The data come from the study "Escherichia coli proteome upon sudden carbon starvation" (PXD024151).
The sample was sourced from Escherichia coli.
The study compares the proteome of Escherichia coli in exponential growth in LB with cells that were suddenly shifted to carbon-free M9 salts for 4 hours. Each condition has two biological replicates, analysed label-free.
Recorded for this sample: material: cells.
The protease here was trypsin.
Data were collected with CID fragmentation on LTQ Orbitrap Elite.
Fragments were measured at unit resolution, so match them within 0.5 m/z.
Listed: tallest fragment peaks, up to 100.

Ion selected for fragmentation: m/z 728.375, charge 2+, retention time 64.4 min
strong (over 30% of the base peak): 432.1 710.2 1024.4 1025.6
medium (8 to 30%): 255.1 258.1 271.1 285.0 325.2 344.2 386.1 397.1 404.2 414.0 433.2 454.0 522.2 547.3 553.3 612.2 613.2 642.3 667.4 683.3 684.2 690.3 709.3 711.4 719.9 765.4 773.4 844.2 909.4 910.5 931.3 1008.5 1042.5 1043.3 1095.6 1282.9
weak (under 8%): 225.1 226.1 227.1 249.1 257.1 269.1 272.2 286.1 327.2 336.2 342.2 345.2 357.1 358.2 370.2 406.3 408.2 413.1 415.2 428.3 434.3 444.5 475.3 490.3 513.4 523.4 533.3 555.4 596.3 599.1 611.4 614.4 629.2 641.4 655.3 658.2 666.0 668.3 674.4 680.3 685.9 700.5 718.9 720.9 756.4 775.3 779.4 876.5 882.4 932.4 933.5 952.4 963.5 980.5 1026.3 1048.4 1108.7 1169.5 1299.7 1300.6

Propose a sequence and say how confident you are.
RQEVVAPEDAWR, probability 99%

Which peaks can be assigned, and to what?
y3+ (432.1) | b9+ (1024.4) | b9+ M+1 (1025.6) | y4+ (547.3) | b8+ (909.4) | y3+ M+1 (433.2) | b6+ (683.3) | b3-NH3+ (397.1) | b5+ (612.2) | b2+ (285.0) | y9+ (1042.5) | y7+ (844.2) | b8+ M+1 (910.5) | y9++ (522.2) | a3+ (386.1) | y2-NH3+ (344.2) | a6+ (655.3) | a2+ (257.1) | y5-H2O+ (658.2)